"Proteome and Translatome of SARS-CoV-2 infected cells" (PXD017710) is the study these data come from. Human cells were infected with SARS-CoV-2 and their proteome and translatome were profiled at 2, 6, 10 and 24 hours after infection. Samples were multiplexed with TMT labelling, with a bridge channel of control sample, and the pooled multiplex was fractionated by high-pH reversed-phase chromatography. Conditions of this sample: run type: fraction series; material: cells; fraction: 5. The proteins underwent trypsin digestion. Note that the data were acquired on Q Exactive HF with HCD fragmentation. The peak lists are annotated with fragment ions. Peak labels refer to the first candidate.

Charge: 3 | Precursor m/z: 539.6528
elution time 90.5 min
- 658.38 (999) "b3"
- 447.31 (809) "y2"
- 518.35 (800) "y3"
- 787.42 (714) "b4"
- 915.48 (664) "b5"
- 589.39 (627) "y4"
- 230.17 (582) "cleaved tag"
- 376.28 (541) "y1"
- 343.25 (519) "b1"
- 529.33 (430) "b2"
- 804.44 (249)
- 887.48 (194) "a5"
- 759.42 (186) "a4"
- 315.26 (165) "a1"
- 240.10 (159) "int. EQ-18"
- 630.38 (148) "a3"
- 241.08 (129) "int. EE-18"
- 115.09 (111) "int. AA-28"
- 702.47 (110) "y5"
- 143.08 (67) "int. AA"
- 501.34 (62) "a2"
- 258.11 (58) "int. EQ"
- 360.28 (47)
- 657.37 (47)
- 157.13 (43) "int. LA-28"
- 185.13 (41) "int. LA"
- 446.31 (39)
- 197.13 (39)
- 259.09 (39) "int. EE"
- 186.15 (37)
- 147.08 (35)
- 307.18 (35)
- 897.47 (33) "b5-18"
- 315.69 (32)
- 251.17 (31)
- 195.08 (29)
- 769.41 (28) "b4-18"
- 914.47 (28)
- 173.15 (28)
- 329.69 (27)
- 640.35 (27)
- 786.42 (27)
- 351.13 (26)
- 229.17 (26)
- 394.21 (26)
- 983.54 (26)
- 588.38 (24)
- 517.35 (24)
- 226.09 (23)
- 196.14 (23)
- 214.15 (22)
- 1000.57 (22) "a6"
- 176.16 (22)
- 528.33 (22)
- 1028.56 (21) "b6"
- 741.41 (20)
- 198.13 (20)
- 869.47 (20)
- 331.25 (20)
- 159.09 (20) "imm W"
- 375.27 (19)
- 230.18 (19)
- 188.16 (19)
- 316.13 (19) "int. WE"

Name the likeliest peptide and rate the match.
1. [TMT6plex]-LWEEQLAAAK[TMT6plex]	0.99

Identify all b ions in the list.
b1, b2, b3, b4, b5 and b6.

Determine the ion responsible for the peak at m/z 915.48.
Peak at m/z 915.48, assigned b5: the first 5 residues (LWEEQ), charge 1+.

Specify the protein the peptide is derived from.
Glucosidase 2 subunit beta (PRKCSH, P14314), residues 197 to 206.